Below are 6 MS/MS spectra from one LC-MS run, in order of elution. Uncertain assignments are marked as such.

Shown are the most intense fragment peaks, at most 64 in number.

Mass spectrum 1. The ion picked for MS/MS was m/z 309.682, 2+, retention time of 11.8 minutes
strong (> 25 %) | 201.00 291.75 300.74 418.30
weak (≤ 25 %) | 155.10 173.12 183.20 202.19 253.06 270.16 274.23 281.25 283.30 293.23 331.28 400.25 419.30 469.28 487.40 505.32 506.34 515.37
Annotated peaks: -
ID: unassigned
Neutral mass: 617.349 Da

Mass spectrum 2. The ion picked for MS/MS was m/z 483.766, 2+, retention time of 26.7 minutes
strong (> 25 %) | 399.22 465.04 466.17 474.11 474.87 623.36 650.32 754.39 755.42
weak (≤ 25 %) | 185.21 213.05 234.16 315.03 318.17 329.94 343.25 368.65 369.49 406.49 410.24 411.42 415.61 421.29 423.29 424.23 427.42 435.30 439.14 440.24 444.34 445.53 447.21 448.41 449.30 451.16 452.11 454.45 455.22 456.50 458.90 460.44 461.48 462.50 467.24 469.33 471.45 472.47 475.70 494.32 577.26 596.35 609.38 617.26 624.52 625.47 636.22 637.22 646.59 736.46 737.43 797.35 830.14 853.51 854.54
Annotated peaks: 185.21 -> a_2, 213.05 -> b_2, 234.16 -> y_2, 427.42 -> y_8++, 474.87 -> precursor-H2O++, 596.35 -> y_5, 736.46 -> y_7-H2O, 737.43 -> y_7-NH3, 754.39 -> y_7, 755.42 -> y_7 13C, 853.51 -> y_8
ID: IVGTFQSSK 80%
Neutral mass: 965.517 Da

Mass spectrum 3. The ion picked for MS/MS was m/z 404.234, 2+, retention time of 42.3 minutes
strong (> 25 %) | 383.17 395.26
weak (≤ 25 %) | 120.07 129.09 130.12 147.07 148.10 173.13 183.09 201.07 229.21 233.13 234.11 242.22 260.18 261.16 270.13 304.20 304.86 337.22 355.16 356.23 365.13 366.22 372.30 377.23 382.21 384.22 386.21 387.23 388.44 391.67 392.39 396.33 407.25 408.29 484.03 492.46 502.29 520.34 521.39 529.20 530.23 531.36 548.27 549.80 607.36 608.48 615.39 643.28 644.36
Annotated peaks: 129.09 -> y_1-H2O, 130.12 -> y_1-NH3, 147.07 -> y_1, 183.09 -> b_2-H2O, 260.18 -> y_2 or a_3, 304.20 -> y_5++, 383.17 -> b_4-H2O, 384.22 -> b_4-H2O 13C, 395.26 -> precursor-H2O++, 407.25 -> y_3, 530.23 -> b_5-H2O, 531.36 -> b_5-H2O 13C, 607.36 -> y_5, 608.48 -> y_5 13C, 643.28 -> b_6-H2O, 644.36 -> b_6-H2O 13C
ID: EASIFIK 85%
Modifications: none
Formula: C38H62N8O11
Neutral mass: 806.453 Da

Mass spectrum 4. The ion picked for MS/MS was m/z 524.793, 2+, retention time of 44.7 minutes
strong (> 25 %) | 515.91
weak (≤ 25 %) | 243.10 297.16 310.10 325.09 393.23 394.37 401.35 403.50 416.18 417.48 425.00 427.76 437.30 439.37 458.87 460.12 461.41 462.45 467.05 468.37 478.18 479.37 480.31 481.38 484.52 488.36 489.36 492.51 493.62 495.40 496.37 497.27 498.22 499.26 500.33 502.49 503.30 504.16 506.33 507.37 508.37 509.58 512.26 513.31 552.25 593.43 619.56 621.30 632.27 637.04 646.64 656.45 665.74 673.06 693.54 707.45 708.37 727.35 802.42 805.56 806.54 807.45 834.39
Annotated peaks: 243.10 -> b_2, 393.23 -> y_3, 480.31 -> y_4, 481.38 -> y_4 13C, 515.91 -> precursor-H2O++, 552.25 -> b_5-NH3, 593.43 -> y_5, 707.45 -> y_6, 708.37 -> y_6 13C, 806.54 -> y_7
ID: QNVNISFVK 75%
Neutral mass: 1047.571 Da

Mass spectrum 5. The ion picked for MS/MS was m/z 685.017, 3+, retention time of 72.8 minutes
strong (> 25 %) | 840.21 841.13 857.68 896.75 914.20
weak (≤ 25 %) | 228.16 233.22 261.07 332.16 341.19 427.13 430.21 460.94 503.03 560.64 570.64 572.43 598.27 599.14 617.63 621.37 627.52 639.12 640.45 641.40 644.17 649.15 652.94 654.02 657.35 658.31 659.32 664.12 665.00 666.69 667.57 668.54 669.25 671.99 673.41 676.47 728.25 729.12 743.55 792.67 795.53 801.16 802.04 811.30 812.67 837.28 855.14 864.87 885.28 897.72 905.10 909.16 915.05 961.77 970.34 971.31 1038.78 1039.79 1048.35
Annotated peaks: -
ID: none found
Neutral mass: 2052.029 Da

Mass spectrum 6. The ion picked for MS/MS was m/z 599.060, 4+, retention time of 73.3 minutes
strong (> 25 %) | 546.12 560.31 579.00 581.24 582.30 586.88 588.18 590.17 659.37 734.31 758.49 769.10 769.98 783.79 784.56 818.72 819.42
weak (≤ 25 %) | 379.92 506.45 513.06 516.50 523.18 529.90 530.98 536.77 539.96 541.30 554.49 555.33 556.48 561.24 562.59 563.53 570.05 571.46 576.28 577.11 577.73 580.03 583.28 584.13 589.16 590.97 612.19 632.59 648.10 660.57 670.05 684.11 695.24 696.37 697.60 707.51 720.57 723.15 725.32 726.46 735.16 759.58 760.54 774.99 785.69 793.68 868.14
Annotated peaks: 546.12 -> b_15+++, 560.31 -> y_5, 659.37 -> y_6, 758.49 -> y_7, 759.58 -> y_7 13C, 769.10 -> b_14++, 818.72 -> b_15++, 868.14 -> b_16++
ID: HKPTFTPHVDGGDFVVVVNAEK 60%
Neutral mass: 2392.211 Da

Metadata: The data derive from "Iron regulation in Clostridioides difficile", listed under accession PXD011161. The biological source of the sample is Clostridioides difficile 050-P50-2011. The study examines how Clostridioides difficile adapts to iron limitation and what role the ferric uptake regulator Fur plays, using transcriptomics, proteomics and metabolomics. Wild type and a fur mutant were grown in minimal medium with low (0.2 µM) or high (15 µM) iron and harvested in exponential phase. Conditions of this sample: material: cells (cytoplasmic proteome); genotype: wild type; treatment: low iron; dose: 0.2 µM iron; time: exponential growth phase; medium: Clostridium difficile minimal medium (CDMM). The digestion used trypsin. The instrument was LTQ Orbitrap Elite, and the fragmentation method was CID. Low-resolution MS/MS; allow 0.5 m/z on fragment masses.